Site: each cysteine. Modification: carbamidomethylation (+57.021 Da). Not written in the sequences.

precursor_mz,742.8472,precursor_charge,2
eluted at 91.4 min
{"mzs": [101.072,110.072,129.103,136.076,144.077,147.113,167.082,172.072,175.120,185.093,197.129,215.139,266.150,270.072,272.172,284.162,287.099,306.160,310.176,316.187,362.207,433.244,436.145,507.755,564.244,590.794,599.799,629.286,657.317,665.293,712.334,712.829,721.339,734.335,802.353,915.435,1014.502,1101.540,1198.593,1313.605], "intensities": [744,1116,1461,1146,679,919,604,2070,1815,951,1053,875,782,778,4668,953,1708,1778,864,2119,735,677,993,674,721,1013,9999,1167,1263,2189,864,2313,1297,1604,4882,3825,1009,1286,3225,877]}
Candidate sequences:
1. (+43.01)-QDPSVLHTEEMR | 99%
Modifications: carbamylation on the N-terminus
Elemental formula: C60H97N19O23S
Intensity explained: 67%
Bond coverage: 10 of 11
Marked peaks: 175.12 y1, 306.16 y2, 564.24 y4, 665.29 y5, 802.35 y6, 915.44 y7, 1014.50 y8, 507.76 y8^2, 1101.54 y9, 1198.59 y10, 599.80 y10^2, 657.32 y11^2, 172.07 b1, 287.10 b2, 590.79 y10-H2O^2, 270.07 b2-NH3, 144.08 a1, 734.34 parent-NH3^2, 167.08 internal PS-H2O, 185.09 internal PS, 266.15 internal PSV-H2O, 284.16 internal PSV, 101.07 Imm-Q, 110.07 Imm-H

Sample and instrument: In terms of species, the sample is from Homo sapiens. The sample was digested using trypsin. The data were collected using HCD fragmentation.